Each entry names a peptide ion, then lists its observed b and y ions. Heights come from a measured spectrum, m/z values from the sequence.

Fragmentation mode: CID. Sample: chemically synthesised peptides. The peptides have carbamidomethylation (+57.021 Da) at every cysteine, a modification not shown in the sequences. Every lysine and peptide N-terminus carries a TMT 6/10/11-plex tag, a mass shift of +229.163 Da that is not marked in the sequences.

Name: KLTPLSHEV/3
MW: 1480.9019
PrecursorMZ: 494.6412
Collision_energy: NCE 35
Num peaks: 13
247.129 3 y2
294.218 3 b1 2+
384.188 6 y3
391.706 3 y7 2+
401.284 26 b3 2+
449.810 9 b4 2+
471.220 3 y4
506.352 29 b5 2+
549.868 100 b6 2+
587.428 6 b1
618.397 79 b7 2+
681.357 6 y6
682.919 3 b8 2+

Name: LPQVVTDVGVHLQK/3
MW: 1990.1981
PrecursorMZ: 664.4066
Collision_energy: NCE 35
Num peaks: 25
343.254 38 b1
376.276 42 y1
504.334 100 y2
562.835 4 y8 2+
568.366 15 b3
617.418 96 y3
667.434 16 b4
687.901 65 b11 2+
744.443 40 b12 2+
754.477 62 y4
766.502 20 b5
776.456 2 y12 2+
808.472 18 b13 2+
824.983 62 y13 2+
853.546 7 y5
867.550 5 b6
910.567 27 y6
982.577 84 b7
1009.636 5 y7
1081.646 13 b8
1124.662 4 y8
1138.667 18 b9
1225.710 5 y9
1237.735 40 b10
1324.779 2 y10

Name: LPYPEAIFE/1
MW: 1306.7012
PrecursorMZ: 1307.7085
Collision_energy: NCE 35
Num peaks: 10
440.307 3 b2
603.370 40 b3
700.423 2 b4
705.345 42 y6
829.466 40 b5
868.409 3 y7
900.503 53 b6
965.461 86 y8
1013.587 100 b7
1160.655 62 b8

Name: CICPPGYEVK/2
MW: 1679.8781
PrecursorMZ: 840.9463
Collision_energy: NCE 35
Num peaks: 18
376.276 16 y1
390.201 28 b1
475.344 26 y2
503.285 21 b2
509.792 6 y7 2+
604.387 8 y3
663.316 64 b3
760.368 4 b4
767.450 6 y4
824.472 13 y5
914.443 4 b6
921.524 24 y6
1018.577 100 y7
1077.506 6 b7
1178.608 28 y8
1206.548 13 b8
1291.692 12 y9
1305.617 11 b9

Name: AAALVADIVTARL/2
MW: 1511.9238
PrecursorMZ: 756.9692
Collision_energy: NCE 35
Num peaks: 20
301.207 14 b1
372.244 18 b2
443.282 29 b3
556.366 36 b4
559.356 18 y5
571.351 4 y11 2+
606.869 11 y12 2+
655.434 54 b5
672.440 100 y6
691.422 39 b12 2+
726.471 25 b6
787.467 7 y7
841.498 96 b7
858.504 25 y8
954.582 14 b8
957.573 25 y9
1053.651 11 b9
1070.657 18 y10
1141.694 18 y11
1212.731 21 y12